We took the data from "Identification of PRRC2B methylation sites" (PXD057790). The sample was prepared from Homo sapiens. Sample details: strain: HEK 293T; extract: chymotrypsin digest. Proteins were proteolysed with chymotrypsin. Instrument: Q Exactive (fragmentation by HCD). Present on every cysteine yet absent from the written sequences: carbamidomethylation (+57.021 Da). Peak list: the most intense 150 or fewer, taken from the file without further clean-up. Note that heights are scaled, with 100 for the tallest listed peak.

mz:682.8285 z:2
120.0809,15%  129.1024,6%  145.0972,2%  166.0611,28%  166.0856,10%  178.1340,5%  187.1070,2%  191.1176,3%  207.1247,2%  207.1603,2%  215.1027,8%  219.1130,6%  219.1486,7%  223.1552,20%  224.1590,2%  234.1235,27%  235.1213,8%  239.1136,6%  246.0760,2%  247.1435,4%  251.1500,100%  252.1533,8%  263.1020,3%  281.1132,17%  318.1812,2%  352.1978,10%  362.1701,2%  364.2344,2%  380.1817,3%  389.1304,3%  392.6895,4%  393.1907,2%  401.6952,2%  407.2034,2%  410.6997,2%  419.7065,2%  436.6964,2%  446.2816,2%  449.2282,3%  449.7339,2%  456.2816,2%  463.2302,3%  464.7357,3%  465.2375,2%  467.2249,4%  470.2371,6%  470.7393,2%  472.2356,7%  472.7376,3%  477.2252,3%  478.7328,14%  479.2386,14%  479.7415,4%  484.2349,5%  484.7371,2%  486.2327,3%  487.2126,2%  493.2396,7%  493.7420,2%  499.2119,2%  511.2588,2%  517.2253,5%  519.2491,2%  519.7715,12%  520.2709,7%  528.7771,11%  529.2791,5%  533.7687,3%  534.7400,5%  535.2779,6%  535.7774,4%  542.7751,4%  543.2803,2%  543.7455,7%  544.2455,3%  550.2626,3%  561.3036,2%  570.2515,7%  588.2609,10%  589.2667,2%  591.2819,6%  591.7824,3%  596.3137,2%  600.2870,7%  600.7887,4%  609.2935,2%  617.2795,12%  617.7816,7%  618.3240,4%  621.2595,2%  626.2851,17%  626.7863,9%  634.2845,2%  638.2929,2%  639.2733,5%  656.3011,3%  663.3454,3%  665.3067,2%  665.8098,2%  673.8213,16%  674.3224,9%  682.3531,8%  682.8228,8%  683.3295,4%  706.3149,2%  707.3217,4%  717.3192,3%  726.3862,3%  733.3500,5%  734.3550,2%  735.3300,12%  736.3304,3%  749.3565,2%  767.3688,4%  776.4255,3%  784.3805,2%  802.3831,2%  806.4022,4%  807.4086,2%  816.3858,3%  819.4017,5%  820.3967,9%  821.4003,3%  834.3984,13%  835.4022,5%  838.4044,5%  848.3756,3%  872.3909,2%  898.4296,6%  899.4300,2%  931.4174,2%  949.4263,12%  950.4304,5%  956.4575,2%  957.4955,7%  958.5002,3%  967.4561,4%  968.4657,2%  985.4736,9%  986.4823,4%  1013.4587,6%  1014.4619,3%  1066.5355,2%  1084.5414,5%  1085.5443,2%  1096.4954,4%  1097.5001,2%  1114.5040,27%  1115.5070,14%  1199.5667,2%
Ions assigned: 120.0809 = F immonium; 166.0856 = y1; 187.1070 = internal VD-CO; 191.1176 = internal AF-CO; 215.1027 = internal VD; 219.1130 = internal AF; 219.1486 = internal FV-CO; 223.1552 = a2; 224.1590 = a2 isotope; 239.1136 = internal HT; 247.1435 = internal FV; 251.1500 = b2; 252.1533 = b2 isotope; 263.1020 = y2-H2O; 281.1132 = y2; 318.1812 = internal AFV; 352.1978 = b3; 362.1701 = y3-H2O; 380.1817 = y3; 389.1304 = internal TDGD; 410.6997 = b8-H2O(2+); 419.7065 = b8(2+); 467.2249 = b4; 484.2349 = b9-H2O(2+); 484.7371 = b9-H2O(2+) isotope; 493.2396 = b9(2+); 493.7420 = b9(2+) isotope; 533.7687 = b10-H2O(2+); 542.7751 = b10(2+); 543.2803 = b10(2+) isotope; 591.2819 = b11-H2O(2+); 591.7824 = b11-H2O(2+) isotope; 600.2870 = b11(2+); 600.7887 = b11(2+) isotope; 617.2795 = y11-H2O(2+); 617.7816 = y11-H2O(2+) isotope; 621.2595 = b6-H2O; 626.2851 = y11(2+); 626.7863 = y11(2+) isotope; 639.2733 = b6; 673.8213 = parent-H2O(2+); 674.3224 = parent-H2O(2+) isotope; 682.8228 = parent(2+); 683.3295 = parent(2+) isotope; 726.3862 = y6; 749.3565 = b7-H2O; 767.3688 = b7; 820.3967 = b8-H2O; 821.4003 = b8-H2O isotope; 838.4044 = b8; 898.4296 = y8; 899.4300 = y8 isotope; 967.4561 = b9-H2O; 968.4657 = b9-H2O isotope; 985.4736 = b9; 986.4823 = b9 isotope; 1013.4587 = y9; 1014.4619 = y9 isotope; 1066.5355 = b10-H2O; 1084.5414 = b10; 1085.5443 = b10 isotope; 1096.4954 = y10-H2O; 1097.5001 = y10-H2O isotope; 1114.5040 = y10; 1115.5070 = y10 isotope; 1199.5667 = b11
Candidate: LHTDGDKAFVDF [almost certain]
Calculated monoisotopic mass: 1363.6408 Da
Intensity explained: 56%
Cleavages seen: 10 of 11
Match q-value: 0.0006
Organism: Homo sapiens
Precursor neutral mass: 1363.642 Da
Termini: one end was not made by the enzyme